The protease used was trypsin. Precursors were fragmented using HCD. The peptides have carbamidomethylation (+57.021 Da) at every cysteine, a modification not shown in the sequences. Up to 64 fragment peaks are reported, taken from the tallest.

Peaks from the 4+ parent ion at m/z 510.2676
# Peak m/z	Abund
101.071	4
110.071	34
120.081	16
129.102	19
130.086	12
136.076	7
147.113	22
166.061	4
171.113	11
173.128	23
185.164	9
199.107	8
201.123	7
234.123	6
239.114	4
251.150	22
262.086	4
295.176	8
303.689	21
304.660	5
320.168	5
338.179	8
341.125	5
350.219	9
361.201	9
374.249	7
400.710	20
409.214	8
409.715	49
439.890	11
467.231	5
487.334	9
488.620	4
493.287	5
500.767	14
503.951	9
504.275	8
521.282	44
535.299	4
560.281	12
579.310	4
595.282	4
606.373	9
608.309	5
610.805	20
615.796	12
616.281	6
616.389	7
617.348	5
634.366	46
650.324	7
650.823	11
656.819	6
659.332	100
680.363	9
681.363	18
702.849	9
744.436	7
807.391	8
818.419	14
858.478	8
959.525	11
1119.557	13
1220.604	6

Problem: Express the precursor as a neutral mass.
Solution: In daltons, 2037.041, from (m/z − 1.00728) × 4.

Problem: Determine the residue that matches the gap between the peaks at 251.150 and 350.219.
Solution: The separation is 99.069, consistent with valine (V) at residue mass 99.068.

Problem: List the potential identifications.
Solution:
  LHVGNISPTCTNQELRAK 99%

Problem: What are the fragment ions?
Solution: imm(Q) 101.071 | imm(H) 110.071 | y1-H2O 129.102 | y1-NH3 130.086 | y1 147.113 | int PT-CO 171.113 | int PT 199.107 | y2-NH3 201.123 | b2 251.150 | int TC 262.086 | b3 350.219 | b7++ 361.201 | y3 374.249 | y11+++ 439.890 | y4 487.334 | a5 493.287 | b5 521.282 | y9++ 560.281 | a6 606.373 | y10++ 610.805 | b6 634.366 | y11-H2O++ 650.324 | y11-NH3++ 650.823 | y11++ 659.332 | y12++ 702.849 | y6 744.436 | y7 858.478 | y8 959.525 | y9 1119.557 | y10 1220.604

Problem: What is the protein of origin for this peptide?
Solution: RNA-binding protein 4B (RBM4B, Q9BQ04), residues 80 to 97.